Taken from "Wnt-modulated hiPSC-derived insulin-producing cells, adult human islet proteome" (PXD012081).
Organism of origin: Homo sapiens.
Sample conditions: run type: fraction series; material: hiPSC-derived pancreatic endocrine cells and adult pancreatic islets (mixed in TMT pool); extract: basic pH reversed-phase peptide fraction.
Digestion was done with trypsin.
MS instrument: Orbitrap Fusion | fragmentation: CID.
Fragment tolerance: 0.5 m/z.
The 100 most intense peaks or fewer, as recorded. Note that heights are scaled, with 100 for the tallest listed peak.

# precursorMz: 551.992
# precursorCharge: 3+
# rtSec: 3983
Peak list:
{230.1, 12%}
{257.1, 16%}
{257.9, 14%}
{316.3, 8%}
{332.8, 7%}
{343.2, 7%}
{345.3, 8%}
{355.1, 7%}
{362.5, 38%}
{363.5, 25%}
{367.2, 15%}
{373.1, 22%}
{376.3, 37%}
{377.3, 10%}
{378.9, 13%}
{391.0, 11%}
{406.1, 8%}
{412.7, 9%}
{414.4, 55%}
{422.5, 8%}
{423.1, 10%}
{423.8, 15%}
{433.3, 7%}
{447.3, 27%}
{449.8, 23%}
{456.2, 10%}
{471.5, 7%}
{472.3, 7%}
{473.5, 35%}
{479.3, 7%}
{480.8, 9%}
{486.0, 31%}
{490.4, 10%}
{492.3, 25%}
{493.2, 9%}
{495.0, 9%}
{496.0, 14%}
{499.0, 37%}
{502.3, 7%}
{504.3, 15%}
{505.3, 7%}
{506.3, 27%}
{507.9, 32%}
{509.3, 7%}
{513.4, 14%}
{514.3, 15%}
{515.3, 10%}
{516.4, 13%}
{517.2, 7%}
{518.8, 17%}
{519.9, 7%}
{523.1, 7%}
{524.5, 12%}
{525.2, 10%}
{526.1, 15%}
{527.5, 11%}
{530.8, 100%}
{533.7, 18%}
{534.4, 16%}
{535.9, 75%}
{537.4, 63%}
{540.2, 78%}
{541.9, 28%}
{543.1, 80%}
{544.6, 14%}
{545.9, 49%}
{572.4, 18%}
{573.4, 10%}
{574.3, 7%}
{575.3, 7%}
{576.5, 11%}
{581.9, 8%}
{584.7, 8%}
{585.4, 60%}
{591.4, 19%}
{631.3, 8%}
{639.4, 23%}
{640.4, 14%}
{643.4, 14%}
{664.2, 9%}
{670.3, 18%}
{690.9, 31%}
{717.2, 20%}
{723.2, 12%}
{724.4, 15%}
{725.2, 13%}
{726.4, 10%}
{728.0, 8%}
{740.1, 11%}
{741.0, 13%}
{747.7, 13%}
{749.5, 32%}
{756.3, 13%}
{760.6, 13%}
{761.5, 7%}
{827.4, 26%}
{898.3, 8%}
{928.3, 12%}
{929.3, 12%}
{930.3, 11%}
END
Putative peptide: [TMT6plex]-LGNQNAALAVQAVR - 0.99
PTMs: a TMT 6/10/11-plex tag on the N-terminus
Elemental formula: C68[13C]4H125N22[15N]O21
Theoretical neutral mass: 1652.9525 Da
Explained intensity: 19%
Bond coverage: 8 of 13
Source protein: Arf-GAP with GTPase, ANK repeat and PH domain-containing protein 3 (AGAP3, Q96P47)
Position in protein: 620-633
Protein's organism: Homo sapiens
Observed mass: 1652.954 Da
Order not fixed by the main ion series: G2-N3, Q4-A6, A7-L8, V13-R14
Marked peaks:
414.4,y8^2
545.9,precursor-H2O^3
473.5,y4
690.9,b12^2
541.9,b9^2
506.3,b8^2
827.4,b6 or y8
449.8,y9^2 or b7^2
591.4,b10^2
572.4,y5
514.3,b3
643.4,y6
756.3,b5 or y7
345.3,y3
343.2,b1